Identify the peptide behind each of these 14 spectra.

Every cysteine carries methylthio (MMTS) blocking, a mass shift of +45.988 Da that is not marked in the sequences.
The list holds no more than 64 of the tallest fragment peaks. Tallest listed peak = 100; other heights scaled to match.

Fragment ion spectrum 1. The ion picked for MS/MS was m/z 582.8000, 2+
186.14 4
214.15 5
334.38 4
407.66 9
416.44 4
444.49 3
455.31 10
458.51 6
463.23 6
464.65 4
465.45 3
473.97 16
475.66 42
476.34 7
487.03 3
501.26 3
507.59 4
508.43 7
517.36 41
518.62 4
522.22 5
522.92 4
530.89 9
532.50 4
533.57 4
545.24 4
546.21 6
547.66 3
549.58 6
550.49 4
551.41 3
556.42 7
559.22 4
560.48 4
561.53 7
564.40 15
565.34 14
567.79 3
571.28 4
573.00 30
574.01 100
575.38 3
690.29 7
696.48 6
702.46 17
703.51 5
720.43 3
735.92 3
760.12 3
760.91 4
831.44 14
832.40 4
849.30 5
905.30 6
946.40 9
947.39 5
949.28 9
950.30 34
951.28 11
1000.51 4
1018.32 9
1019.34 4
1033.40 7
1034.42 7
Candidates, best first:
* MSDEKVNTLK [very strong, 99%]
Ions assigned: b4 (463.23), y8^2 (473.97), y9^2 (517.36), b5-18 (573.00), precursor-18^2 (574.01), b6 (690.29), y6 (702.46), y6+i (703.51), y7 (831.44), y7+i (832.40), b8 (905.30), y8 (946.40), y8+i (947.39), b9-18 (1000.51), b9 (1018.32), b9+i (1019.34), y9 (1033.40)

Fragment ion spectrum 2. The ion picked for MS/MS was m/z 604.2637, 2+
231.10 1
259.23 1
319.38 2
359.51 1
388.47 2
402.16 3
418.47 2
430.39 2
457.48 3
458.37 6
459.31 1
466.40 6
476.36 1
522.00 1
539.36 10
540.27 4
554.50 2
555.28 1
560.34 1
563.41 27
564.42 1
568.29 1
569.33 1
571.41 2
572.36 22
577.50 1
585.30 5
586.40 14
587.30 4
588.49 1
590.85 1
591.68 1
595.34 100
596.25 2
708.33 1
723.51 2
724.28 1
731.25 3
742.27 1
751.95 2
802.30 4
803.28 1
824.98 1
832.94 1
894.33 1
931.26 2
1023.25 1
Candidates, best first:
* EFEAQHM(+15.99)GSR [very strong, 99%]
Ions assigned: y9^2 (539.36), y5-18 (585.30), precursor-18^2 (595.34), y6 (731.25), y7 (802.30), y7+i (803.28)

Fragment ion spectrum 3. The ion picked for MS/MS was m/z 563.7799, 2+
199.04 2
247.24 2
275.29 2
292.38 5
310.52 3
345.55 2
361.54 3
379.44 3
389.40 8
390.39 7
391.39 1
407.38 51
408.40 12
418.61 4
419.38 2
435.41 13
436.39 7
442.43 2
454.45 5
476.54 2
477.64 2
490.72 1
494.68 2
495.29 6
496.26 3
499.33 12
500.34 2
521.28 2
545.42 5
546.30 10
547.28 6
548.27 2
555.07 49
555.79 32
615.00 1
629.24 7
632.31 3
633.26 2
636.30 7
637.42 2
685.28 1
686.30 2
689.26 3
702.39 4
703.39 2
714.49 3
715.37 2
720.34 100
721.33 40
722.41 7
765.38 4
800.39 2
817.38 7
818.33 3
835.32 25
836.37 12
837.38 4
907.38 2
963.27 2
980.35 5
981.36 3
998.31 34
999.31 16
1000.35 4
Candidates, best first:
* KYDPQGQYK [very strong, 99%]
Ions assigned: b2-17 (275.29), b3 (407.38), b3+i (408.40), y4 (495.29), precursor-18^2 (555.07), b5 (632.31), b5+i (633.26), b6 (689.26), y6-18 (702.39), y6 (720.34), y6+i (721.33), y7 (835.32), y7+i (836.37), y8 (998.31), y8+i (999.31)

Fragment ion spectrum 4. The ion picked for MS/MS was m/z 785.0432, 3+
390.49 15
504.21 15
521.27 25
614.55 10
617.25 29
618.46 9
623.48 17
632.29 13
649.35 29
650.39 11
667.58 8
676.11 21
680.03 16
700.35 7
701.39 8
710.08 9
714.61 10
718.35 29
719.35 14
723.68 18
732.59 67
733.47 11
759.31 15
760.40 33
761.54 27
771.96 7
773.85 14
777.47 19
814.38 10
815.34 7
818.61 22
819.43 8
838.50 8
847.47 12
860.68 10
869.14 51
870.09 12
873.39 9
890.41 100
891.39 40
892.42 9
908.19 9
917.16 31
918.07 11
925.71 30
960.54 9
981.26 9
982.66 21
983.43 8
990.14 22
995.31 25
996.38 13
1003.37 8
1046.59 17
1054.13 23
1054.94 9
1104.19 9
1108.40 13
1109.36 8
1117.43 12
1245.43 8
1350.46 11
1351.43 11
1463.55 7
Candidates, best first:
* DMQELTNYIQNILQQMQDK [very strong, 99%]
Ions assigned: b4 (504.21), y4 (521.27), b5 (617.25), y10^2 (623.48), y5-17 (632.29), y5 (649.35), y5+i (650.39), b11^2 (676.11), y11^2 (680.03), b6-18 (700.35), b6-17 (701.39), b6 (718.35), b6+i (719.35), b12^2 (732.59), y6-18 (759.31), y6-17 (760.40), y6 (777.47), b7-18 (814.38), y13^2 (818.61), y14^2 (869.14), y7-17 (873.39), y7 (890.41), y7+i (891.39), b15-18^2 (908.19), b15^2 (917.16), y15^2 (925.71), b16^2 (982.66), y16^2 (990.14), b8 (995.31), b8+i (996.38), y8 (1003.37), b17^2 (1046.59), y17^2 (1054.13), b18^2 (1104.19), b9 (1108.40), b9+i (1109.36), y9 (1117.43), b11 (1350.46), b11+i (1351.43), b12 (1463.55)

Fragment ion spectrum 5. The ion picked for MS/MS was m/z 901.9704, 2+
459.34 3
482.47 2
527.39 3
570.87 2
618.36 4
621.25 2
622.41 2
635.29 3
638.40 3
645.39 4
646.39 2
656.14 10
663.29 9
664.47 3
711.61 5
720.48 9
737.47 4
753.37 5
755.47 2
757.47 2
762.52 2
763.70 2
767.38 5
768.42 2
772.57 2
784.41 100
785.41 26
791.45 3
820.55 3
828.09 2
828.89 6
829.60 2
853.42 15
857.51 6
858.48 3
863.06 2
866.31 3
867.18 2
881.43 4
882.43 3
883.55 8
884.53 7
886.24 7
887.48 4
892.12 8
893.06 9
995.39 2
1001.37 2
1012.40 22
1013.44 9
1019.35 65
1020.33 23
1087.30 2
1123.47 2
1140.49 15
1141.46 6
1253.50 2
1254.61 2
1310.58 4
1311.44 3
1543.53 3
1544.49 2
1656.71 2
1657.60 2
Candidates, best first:
* AYEEGLKLDPNNAQLK [very strong, 99%]
Ions assigned: a6 (635.29), y12^2 (656.14), b6 (663.29), b6+i (664.47), y13^2 (720.48), y7-17 (767.38), y7-17+i (768.42), y7 (784.41), y7+i (785.41), y15^2 (866.31), y8-18 (881.43), b8-18 (886.24), precursor-18^2 (893.06), y9-17 (995.39), b9-18 (1001.37), y9 (1012.40), y9+i (1013.44), b9 (1019.35), b9+i (1020.33), y10-17 (1123.47), y10 (1140.49), y10+i (1141.46), y11 (1253.50), y11+i (1254.61), y12 (1310.58), y12+i (1311.44), b14 (1543.53), b14+i (1544.49), b15 (1656.71), b15+i (1657.60)

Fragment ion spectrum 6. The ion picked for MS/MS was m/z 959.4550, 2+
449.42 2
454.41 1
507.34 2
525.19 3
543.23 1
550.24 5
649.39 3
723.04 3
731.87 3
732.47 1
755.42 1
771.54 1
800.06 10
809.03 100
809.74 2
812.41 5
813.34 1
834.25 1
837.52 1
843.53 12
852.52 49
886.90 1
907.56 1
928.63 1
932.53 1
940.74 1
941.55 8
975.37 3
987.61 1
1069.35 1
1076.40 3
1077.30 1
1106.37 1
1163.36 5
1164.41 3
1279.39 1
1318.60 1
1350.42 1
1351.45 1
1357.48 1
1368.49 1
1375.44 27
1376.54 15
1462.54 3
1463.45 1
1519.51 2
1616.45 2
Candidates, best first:
* LTSPGSPDSTYYVTAGSSK [very strong, 99%]
Ions assigned: b6-18 (525.19), y6 (550.24), y7 (649.39), y14^2 (731.87), y16-18^2 (800.06), y16^2 (809.03), y8 (812.41), y8+i (813.34), y17-18^2 (843.53), y17^2 (852.52), y9 (975.37), y10 (1076.40), y10+i (1077.30), y11 (1163.36), y11+i (1164.41), y13 (1375.44), y13+i (1376.54), y14 (1462.54), y14+i (1463.45), y15 (1519.51), y16 (1616.45)

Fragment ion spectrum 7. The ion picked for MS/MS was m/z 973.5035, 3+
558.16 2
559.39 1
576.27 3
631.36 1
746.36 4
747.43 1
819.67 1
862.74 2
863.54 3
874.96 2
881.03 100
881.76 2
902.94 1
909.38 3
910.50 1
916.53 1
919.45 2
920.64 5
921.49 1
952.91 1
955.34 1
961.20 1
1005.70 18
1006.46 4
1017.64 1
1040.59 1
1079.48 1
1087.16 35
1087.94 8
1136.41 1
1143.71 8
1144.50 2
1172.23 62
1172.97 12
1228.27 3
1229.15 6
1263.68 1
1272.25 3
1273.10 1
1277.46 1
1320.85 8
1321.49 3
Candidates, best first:
* YDPSIGIYGLDFFTVLGRPGFNVSQR [strong, 90%]
Ions assigned: b5 (576.27), b7 (746.36), b7+i (747.43), y24^3 (881.03), b8 (909.38), b8+i (910.50), y16^2 (920.64), y18^2 (1005.70), y19^2 (1087.16), y20^2 (1143.71), y21^2 (1172.23), y22^2 (1229.15), y23^2 (1272.25), y24^2 (1320.85)

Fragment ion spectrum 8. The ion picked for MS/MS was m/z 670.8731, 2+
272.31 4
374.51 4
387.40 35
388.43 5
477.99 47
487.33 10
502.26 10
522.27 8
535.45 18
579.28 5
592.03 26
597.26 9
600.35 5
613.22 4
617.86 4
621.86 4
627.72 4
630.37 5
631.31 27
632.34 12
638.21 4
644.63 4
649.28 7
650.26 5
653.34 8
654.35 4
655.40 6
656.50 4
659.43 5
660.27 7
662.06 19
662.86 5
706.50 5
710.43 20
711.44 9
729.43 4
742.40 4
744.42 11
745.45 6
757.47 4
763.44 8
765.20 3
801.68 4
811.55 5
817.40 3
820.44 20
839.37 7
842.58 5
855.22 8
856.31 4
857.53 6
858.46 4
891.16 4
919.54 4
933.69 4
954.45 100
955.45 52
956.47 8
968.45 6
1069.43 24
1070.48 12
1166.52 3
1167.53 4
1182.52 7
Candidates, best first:
* SALDPLIEDIVR [very strong, 99%]
Ions assigned: b3 (272.31), y3 or b4 (387.40), y8^2 (477.99), y4 (502.26), y9^2 (535.45), b6-18 (579.28), y10^2 (592.03), b6 (597.26), y5-18 (613.22), y5 (631.31), y5+i (632.34), precursor-18^2 (662.06), b7 (710.43), b7+i (711.44), y6 (744.42), y6+i (745.45), y7 (857.53), y8 or b9 (954.45), y9 (1069.43), y9+i (1070.48), b11 (1166.52), y10 (1182.52)

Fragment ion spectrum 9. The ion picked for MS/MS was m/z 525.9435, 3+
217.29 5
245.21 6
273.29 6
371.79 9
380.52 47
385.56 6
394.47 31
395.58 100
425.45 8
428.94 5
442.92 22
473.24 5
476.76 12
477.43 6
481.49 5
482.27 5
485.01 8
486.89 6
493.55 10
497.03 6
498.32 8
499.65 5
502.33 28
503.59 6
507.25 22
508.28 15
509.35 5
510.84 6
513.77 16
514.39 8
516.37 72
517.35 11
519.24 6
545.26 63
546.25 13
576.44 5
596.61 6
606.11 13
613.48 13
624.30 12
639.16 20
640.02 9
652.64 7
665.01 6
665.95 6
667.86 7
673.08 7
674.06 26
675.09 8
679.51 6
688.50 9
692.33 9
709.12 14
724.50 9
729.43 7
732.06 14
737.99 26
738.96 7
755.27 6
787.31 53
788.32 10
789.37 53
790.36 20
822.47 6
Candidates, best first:
* ISQHSAYPFPSITK [very strong, 99%]
Ions assigned: b7^2 (394.47), y7^2 (395.58), b8^2 (442.92), y8^2 (476.76), b9-18^2 (507.25), b9^2 (516.37), y5 (545.26), y5+i (546.25), b6 or y11^2 (624.30), b12^2 (665.01), y12^2 (688.50), y6 (692.33), y13^2 (732.06), b7 (787.31), b7+i (788.32), y7 (789.37), y7+i (790.36)

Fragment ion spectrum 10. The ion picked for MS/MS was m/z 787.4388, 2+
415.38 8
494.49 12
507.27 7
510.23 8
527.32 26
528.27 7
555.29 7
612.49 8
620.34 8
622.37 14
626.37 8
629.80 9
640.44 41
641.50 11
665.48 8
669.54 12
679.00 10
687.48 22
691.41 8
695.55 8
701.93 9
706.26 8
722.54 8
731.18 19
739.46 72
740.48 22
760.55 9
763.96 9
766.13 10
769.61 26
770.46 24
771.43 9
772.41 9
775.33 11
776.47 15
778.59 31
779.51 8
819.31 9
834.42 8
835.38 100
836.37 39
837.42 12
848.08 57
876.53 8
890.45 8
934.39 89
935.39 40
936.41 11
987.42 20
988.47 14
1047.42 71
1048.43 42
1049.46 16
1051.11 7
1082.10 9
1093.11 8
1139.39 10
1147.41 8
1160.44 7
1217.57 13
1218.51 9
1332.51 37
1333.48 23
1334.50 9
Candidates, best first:
* IKDGLIVPVEITCK [very strong, 99%]
Ions assigned: y4 or b5-17 (510.23), b5 (527.32), b5+i (528.27), b6-18 (622.37), b6 (640.44), b6+i (641.50), b7 (739.46), b7+i (740.48), precursor-18^2 (778.59), b8-17 (819.31), y7 (835.38), y8 (934.39), y8+i (935.39), y9 (1047.42), y9+i (1048.43), y11 (1217.57), y11+i (1218.51), y12 (1332.51), y12+i (1333.48)

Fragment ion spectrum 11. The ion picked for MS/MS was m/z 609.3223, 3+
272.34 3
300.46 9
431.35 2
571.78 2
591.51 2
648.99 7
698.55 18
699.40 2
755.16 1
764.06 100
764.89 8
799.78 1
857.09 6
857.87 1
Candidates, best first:
* LWMVDTGLVDILGEHK [strong, 90%]
Ions assigned: a2 (272.34), b2 (300.46), y15^3 (571.78), y12^2 (648.99), y13^2 or b13-18^2 (698.55), y14^2 (764.06), y15^2 (857.09)

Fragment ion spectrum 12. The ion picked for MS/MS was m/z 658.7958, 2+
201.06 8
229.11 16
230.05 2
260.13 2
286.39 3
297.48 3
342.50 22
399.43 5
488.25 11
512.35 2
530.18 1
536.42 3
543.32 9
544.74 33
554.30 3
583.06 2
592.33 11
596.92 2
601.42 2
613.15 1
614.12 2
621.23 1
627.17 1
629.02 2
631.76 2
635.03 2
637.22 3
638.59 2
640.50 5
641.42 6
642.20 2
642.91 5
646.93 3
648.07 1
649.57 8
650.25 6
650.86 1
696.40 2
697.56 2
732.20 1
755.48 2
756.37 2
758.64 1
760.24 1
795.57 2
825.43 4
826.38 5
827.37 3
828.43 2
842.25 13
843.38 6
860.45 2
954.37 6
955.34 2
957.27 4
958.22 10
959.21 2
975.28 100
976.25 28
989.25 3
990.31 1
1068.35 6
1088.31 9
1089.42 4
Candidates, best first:
* DLLPKEEENDD [very strong, 99%]
Ions assigned: a2 (201.06), b2 (229.11), y8^2 (488.25), y9^2 (544.74), b10^2 or y10-18^2 (592.33), y10^2 (601.42), b7 (825.43), b8 (954.37), b8+i (955.34), y8-18 (957.27), y8-17 (958.22), y8-17+i (959.21), y8 (975.28), y8+i (976.25), b9 (1068.35), y9 (1088.31), y9+i (1089.42)

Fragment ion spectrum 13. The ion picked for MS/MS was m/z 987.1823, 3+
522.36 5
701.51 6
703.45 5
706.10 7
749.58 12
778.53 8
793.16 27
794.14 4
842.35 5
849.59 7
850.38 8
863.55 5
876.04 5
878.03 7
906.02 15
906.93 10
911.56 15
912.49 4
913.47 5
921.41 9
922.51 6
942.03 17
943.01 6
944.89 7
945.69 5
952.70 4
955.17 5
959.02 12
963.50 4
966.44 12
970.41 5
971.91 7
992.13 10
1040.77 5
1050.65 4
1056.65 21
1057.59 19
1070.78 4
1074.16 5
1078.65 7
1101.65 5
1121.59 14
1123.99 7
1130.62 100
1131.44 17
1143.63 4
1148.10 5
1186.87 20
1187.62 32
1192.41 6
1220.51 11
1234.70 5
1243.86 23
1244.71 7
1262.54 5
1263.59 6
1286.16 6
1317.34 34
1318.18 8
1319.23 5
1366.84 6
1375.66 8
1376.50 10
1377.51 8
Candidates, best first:
* DLVM(+15.99)LLFETALLSSGFALEDPQVHAAR [strong, 90%]
Ions assigned: b6 (701.51), y13^2 (706.10), y14^2 (749.58), y7 (778.53), y15^2 (793.16), y16^2 (849.59), y17^2 (906.02), y25^3 (911.56), y19^2 (992.13), y20^2 (1056.65), b9 (1078.65), y22^2 (1186.87), b11 (1262.54), b12 (1375.66)

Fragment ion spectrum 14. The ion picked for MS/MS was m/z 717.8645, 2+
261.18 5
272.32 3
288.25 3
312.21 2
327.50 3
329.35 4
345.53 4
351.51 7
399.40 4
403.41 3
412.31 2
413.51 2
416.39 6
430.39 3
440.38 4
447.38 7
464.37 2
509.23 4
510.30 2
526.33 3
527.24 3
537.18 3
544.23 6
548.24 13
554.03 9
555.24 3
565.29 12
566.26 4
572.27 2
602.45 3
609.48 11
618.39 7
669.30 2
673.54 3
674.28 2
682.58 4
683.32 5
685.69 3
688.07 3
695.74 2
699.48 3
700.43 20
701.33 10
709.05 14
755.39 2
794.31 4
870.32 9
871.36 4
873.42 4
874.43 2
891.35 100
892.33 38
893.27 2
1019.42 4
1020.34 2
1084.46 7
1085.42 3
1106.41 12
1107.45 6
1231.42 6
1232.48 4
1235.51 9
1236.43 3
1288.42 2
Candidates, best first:
* AQESKPGGDTIFGK [very strong, 99%]
Ions assigned: b3-17 (312.21), y4 (464.37), b5-18 (526.33), b5-17 (527.24), b5 (544.23), y5-17 (548.24), y11^2 (554.03), y5 (565.29), y5+i (566.26), y12-18^2 (609.48), y12^2 (618.39), precursor-18^2 (709.05), b8 (755.39), y8 (794.31), b9 (870.32), b9+i (871.36), y9-18 (873.42), y9 (891.35), y9+i (892.33), y10 (1019.42), y10+i (1020.34), b11 (1084.46), b11+i (1085.42), y11 (1106.41), y11+i (1107.45), b12 (1231.42), b12+i (1232.48), y12 (1235.51), y12+i (1236.43), b13 (1288.42)

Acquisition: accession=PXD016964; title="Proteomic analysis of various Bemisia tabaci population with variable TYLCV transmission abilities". This sample is of Bemisia tabaci origin. The peptides result from digestion with trypsin. Recorded on LTQ Orbitrap Velos. Fragment m/z values are accurate only to about 0.5.